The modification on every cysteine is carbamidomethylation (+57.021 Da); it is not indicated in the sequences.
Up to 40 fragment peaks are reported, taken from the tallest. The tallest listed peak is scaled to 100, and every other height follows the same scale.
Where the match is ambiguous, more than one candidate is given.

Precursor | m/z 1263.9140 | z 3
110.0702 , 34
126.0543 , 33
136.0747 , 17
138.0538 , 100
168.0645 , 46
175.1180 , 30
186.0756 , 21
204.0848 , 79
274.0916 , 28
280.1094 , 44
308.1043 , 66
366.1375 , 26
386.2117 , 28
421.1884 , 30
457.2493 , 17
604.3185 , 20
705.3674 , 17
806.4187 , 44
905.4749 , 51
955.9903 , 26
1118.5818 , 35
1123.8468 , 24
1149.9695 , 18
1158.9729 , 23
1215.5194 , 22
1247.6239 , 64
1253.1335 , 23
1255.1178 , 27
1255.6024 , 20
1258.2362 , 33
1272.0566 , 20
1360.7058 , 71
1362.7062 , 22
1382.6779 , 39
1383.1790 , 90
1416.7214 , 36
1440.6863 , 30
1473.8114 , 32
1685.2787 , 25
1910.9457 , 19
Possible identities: not identified
Precursor neutral mass: 3788.720 Da

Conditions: Organism of origin: Homo sapiens. The sample: material: integrin adhesion complexes from keratinocytes; time: 72 h culture; extract: DTBP-crosslinked integrin adhesion complex isolation, in-gel trypsin digestion. Peptides were produced with trypsin as the protease. Data acquired on Q Exactive HF.